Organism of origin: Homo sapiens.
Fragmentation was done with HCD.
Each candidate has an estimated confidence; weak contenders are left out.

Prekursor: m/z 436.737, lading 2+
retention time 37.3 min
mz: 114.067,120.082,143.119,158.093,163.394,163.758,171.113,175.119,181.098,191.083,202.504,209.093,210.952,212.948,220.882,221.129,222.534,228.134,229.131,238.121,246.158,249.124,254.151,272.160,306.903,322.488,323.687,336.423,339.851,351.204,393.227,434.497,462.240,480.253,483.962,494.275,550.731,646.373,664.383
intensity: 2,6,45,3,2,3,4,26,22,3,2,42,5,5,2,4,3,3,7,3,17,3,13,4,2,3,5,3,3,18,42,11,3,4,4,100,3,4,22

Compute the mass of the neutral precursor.
The expression (m/z − 1.00728) × 2 evaluates to 871.459 Da.

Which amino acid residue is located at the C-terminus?
The residue is arginine (R).

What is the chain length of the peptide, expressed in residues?
8 residues in total.

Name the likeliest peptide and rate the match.
[Gln->pyro-Glu]-QPGLTFAR (99%)

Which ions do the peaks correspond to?
immonium F at 120.082, internal-GL-CO at 143.119, y1-NH3+ at 158.093, internal-GL at 171.113, y1+ at 175.119, a2+ at 181.098, b2-H2O+ at 191.083, b2+ at 209.093, internal-TF-CO at 221.129, y2-NH3+ at 229.131, a3+ at 238.121, y2+ at 246.158, internal-TF at 249.124, internal-GLT-H2O at 254.151, internal-GLT at 272.160, y6-H2O++ at 323.687, y3+ at 393.227, b5-H2O+ at 462.240, b5+ at 480.253, y4+ at 494.275, y6-H2O+ at 646.373, y6+ at 664.383

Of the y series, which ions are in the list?
y1, y2, y3, y4 and y6.

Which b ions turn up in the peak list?
b2 and b5.